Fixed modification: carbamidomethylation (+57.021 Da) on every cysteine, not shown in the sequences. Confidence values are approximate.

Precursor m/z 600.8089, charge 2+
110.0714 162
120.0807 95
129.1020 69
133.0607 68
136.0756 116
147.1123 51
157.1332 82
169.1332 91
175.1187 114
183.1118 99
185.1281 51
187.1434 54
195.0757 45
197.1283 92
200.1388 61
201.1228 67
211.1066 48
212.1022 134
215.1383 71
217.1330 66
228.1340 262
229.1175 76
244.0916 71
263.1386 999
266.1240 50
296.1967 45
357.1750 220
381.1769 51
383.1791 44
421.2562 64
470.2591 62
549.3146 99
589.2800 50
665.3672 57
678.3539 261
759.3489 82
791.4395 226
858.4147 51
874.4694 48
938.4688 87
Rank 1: AIVHQELM(+15.99)PF (0.99)
PTMs: oxidation on M8
Chemical formula: C55H85N13O15S
Monoisotopic mass: 1199.6009 Da
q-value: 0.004
Neutral mass: 1199.603 Da
Termini: one end was not made by the enzyme
Order not fixed by the main ion series: A1-I2, V3-H4, P9-F10
Labelled peaks: 110.07 = imm(H) | 120.08 = imm(F) | 157.13 = a2 | 185.13 = b2 | 263.14 = y2 | 266.12 = internal HQ | 421.26 = b4 | 549.31 = b5 | 678.35 = b6 | 791.44 = b7 | 938.47 = b8

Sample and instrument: Protease for the digest: trypsin. Fragmentation: HCD; instrument: Q Exactive.